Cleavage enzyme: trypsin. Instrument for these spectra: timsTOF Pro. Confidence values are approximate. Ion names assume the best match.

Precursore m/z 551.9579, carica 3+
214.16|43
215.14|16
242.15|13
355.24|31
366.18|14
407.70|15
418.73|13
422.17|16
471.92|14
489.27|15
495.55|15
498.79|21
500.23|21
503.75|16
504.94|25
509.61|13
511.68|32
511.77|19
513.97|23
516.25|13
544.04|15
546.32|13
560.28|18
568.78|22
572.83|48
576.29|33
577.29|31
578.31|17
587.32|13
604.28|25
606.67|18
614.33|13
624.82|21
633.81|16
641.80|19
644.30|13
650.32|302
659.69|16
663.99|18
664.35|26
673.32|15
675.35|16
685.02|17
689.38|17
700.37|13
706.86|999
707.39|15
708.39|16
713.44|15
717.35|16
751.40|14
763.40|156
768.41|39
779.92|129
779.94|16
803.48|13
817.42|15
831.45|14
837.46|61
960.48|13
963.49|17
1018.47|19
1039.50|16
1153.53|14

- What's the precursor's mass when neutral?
  1652.852 Da = 3 × (m/z − 1.00728).

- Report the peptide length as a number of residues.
  It has 13 residues.

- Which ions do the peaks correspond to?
  706.86 [y11^2], 650.32 [y10^2], 763.40 [y12^2], 214.16 [a2], 576.29 [b9^2], 355.24 [b3], 568.78 [y9^2], 511.77 [y8^2], 641.80 [y10-17^2], 560.28 [y9-17^2], 242.15 [b2], 614.33 [b5-18]

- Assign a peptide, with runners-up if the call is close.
  1. [+57.0215]-AILYNYREAENLK (prob. 85%)
2. something else (prob. 15%)

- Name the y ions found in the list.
  y8, y9, y10, y11 and y12.